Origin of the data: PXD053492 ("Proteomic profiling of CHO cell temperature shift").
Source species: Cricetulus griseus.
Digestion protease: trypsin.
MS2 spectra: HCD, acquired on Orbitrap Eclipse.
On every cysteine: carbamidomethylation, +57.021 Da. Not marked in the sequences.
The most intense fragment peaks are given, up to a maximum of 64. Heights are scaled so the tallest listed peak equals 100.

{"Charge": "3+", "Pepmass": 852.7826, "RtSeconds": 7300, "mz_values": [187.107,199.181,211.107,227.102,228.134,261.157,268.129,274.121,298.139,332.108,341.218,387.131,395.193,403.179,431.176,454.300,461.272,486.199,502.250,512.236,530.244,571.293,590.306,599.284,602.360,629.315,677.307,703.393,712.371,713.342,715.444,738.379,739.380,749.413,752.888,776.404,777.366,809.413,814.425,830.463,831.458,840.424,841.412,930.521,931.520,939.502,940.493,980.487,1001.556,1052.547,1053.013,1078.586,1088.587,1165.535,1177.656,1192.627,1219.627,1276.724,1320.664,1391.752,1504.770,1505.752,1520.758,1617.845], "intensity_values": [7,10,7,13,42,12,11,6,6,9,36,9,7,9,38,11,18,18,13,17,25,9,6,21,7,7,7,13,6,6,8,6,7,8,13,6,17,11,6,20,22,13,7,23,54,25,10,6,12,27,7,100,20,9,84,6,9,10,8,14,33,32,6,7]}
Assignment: VQILPECVLPSTMSAVQLESLNK
P(correct): 0.99
Modifications: only the fixed ones
Formula: C111H190N28O36S2
Error: -3.1 ppm
Share of listed intensity explained: 37%
Bonds covered: 16 of 22
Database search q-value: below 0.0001
Assignments:
mz,ion
211.107,b2-NH3
228.134,b2
261.157,y2
341.218,b3
387.131,internal PEC
454.300,b4
461.272,y4
486.199,internal PECV
590.306,y5
599.284,internal PECVL
703.393,y6
739.380,y20+++
752.888,y14++
814.425,y7-NH3
831.458,y7
840.424,b7
930.521,y8
939.502,b8
1001.556,y9
1088.587,y10
1219.627,y11
1320.664,y12
1504.770,y14
1617.845,y15